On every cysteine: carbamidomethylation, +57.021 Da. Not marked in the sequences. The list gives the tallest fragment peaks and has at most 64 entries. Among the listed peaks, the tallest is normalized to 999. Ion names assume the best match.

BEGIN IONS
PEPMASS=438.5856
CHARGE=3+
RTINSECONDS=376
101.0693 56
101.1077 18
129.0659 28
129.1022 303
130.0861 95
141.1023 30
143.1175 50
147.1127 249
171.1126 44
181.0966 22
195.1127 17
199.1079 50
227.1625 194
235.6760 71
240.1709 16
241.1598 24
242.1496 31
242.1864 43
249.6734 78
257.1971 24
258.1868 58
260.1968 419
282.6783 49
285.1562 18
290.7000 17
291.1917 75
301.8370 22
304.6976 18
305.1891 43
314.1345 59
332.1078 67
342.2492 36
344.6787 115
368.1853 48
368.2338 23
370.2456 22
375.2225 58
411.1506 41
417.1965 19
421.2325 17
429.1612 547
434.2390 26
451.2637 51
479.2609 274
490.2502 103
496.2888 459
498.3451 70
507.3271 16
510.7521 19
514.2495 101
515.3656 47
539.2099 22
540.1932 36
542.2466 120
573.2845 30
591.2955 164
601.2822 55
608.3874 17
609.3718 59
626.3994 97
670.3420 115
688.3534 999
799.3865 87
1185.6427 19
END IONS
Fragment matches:
y6 688.3534
internal PTDD 429.1612
y2 260.1968
b2++ 129.1022
y1 147.1127
y5 591.2955
internal PTDDI 542.2466
y6-H2O 670.3420
y6++ 344.6787
y4 490.2502
b6 626.3994
y1-NH3 130.0861
y7-NH3 799.3865
b5++ 249.6734
internal TDD 332.1078
internal PTD 314.1345
b6-NH3 609.3718
y3 375.2225
immonium Q 101.0693
internal PT 199.1079
internal GL-CO 143.1175
internal GL 171.1126
b6-NH3++ 305.1891
y2-H2O 242.1864
internal LQ 242.1496
y5-H2O 573.2845
internal AG 129.0659
b2 257.1971
b5-NH3++ 241.1598
internal PT-H2O 181.0966
internal KAGL 370.2456
y11 1185.6427
a1 101.1077
b6-H2O++ 304.6976
b6-H2O 608.3874
b2-NH3 240.1709
Match: KKAGLQPTDDIK
Certainty: 0.99
PTMs: none | Error: -0.1 ppm | Backbone bonds with an ion: 9 of 11 | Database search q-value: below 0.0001 | Protein's organism: Sordaria macrospora | Residues the ladder does not order: A3-L5

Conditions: The sample comes from Sordaria macrospora. Proteolysis: trypsin.